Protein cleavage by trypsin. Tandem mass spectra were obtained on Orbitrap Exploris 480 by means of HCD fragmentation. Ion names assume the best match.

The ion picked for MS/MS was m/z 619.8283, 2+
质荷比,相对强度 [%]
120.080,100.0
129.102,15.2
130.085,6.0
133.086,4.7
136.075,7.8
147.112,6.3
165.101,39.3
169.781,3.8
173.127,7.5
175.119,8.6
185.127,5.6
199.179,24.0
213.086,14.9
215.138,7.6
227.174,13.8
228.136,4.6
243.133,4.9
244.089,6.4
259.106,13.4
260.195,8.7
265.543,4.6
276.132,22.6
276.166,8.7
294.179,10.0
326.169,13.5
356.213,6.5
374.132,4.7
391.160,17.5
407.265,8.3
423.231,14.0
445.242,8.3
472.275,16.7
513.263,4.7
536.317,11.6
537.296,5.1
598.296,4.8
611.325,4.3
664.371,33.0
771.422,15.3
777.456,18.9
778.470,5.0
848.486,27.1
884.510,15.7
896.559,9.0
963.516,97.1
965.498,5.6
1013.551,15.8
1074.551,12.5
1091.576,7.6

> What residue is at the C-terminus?
R, arginine.

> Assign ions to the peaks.
y1 +R = 175.119; y2 +T = 276.166; y3 +F = 423.231; y4 +L = 536.317; y5 +Q = 664.371; y6 +L = 777.456; y7 +A = 848.486; y8 +D = 963.516; y9 +Q = 1091.576; b2 +FQ = 276.132; b3 +D = 391.160; y9-17 = 1074.551; b2-17 = 259.106; b3-17 = 374.132; internal AL = 185.127; internal QD = 244.089; Imm-F = 120.080

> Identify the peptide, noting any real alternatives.
FQDALQLFTR
ID confidence: firm

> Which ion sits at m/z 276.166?
The ion y2 accounts for m/z 276.166: the last 2 residues (TR), charge 1+.

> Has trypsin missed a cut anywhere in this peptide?
The peptide contains none.

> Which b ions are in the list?
b2 and b3.